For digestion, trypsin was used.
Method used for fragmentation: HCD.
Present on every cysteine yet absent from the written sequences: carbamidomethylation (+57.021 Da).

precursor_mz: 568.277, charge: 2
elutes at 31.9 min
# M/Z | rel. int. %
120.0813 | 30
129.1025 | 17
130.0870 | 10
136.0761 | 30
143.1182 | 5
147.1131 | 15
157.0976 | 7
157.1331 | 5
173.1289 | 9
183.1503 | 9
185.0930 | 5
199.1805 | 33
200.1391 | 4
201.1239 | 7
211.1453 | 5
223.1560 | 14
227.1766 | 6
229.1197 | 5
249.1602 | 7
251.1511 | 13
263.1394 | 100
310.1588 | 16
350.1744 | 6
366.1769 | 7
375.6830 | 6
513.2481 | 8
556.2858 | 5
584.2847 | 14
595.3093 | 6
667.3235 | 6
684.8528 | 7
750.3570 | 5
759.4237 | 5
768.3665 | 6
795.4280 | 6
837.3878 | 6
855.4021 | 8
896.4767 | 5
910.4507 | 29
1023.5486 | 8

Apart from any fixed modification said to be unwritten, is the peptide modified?
None.

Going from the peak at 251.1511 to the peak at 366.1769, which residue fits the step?
The difference is 115.0258, which corresponds to aspartate (D), residue mass 115.0269.

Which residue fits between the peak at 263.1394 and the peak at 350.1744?
Subtraction gives 87.0350, which matches the residue mass of serine (S) (87.0320).

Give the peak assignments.
y2 +PF (263.14), y3 +S (350.17), b2 +HI (251.15), b3 +D (366.18), b4 +F (513.25), b5 +A (584.28), b6-H2O (667.32), b7-H2O (768.37), b8-H2O (855.40), a2 (223.16), a5 (556.29), int(SP-CO) (157.10), int(SP) (185.09), int(ID-CO) (201.12), int(ID) (229.12), imm(F) (120.08)

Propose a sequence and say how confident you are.
  HIDFATTSPF - 99%

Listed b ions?
b2, b3, b4 and b5.